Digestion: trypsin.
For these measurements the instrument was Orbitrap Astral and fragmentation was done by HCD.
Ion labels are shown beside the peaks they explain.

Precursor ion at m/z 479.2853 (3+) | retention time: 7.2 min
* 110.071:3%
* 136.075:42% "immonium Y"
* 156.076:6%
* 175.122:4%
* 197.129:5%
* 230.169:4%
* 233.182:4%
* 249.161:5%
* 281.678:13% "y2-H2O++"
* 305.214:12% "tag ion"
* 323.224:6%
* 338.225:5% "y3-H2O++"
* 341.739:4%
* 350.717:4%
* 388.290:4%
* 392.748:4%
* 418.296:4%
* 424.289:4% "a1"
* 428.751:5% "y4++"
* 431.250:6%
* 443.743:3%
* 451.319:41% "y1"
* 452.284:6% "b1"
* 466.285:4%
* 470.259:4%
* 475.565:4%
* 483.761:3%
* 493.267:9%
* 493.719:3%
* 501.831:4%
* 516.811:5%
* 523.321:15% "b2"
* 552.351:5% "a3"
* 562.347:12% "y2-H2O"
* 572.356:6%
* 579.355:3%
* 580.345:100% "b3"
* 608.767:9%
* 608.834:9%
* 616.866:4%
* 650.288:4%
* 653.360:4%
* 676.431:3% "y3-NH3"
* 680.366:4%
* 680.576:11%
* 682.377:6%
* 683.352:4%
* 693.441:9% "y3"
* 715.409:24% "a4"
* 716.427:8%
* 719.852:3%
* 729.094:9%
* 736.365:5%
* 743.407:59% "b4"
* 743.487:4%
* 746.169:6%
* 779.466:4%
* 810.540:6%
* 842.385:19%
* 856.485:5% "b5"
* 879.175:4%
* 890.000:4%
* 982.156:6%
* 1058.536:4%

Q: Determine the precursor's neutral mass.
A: The calculation (m/z − 1.00728) × 3 returns 1434.834 Da.

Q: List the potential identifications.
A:
* [TMTpro]-FAGYIEK[TMTpro] [confident, 99%]

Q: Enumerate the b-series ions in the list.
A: b1, b2, b3, b4 and b5.

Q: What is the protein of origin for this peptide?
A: Neurofilament medium polypeptide (NEFM, P07197), residues 112 to 118.

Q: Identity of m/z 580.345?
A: The annotation at m/z 580.345 is b3, which stands for the first 3 residues (FAG), charge 1+.

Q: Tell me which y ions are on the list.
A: y1, y3 and y4.